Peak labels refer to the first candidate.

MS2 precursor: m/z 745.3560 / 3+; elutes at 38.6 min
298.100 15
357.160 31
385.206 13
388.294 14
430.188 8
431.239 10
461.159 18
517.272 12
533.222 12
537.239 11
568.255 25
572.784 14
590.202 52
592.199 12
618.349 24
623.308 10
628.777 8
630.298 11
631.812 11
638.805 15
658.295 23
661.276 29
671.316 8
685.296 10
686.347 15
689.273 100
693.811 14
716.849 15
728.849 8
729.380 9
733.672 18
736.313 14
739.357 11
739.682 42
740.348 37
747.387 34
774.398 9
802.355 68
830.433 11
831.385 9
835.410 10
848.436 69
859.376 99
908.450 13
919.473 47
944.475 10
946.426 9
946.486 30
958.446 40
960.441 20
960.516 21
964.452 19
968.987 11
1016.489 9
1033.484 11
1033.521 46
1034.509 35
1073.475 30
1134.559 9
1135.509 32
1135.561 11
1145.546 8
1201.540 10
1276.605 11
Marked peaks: y_3 at 388.294, y_5 at 618.349, y_6 at 747.387, y_7 at 848.436, y_8 at 919.473, y_9 at 1033.521, y_9(2+) at 517.272, y_11 at 1276.605, y_11(2+) at 638.805, y_13(2+) at 716.849, y_17(2+) at 968.987, b_2 at 298.100, b_3 at 461.159, b_4 at 590.202, b_5 at 689.273, b_6 at 802.355, b_7 at 859.376, b_7(2+) at 430.188, b_8 at 958.446, b_9 at 1073.475, b_9(2+) at 537.239, b_10 at 1201.540, b_11(2+) at 658.295, b_12(2+) at 693.811, y_6-H2O at 729.380, y_7-H2O at 830.433, y_9-NH3 at 1016.489, y_10-NH3(2+) at 572.784, y_11-NH3(2+) at 630.298, b_12-NH3(2+) at 685.296, a_5 at 661.276, a_7 at 831.385, prec-H2O(3+) at 739.357, prec-NH3(3+) at 739.682, int. LGVD at 385.206
Proposed sequence: C(+57.02)HYEVLGVDQNATEDDLKK (99%)
Modified residues: carbamidomethylation on C1; Chemical formula: C94H148N26O35S; Theoretical neutral mass: 2233.0321 Da; Neutral mass: 2233.046 Da; Stretches of unproven order: C1-H2, L17-K19
Likely interfering peptide: VEQGLEEQFQAGR, 2+, precursor 745.87. Ions: y_4 at 431.239, y_7 at 835.410, y_8 at 964.452, y_10 at 1134.559

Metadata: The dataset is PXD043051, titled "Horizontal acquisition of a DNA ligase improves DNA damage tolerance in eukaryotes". Sample organism: Adineta vaga. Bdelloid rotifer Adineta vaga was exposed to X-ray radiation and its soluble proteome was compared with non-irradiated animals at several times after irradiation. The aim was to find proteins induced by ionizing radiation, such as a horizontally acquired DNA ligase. Protease used: trypsin. Instrument = timsTOF Pro.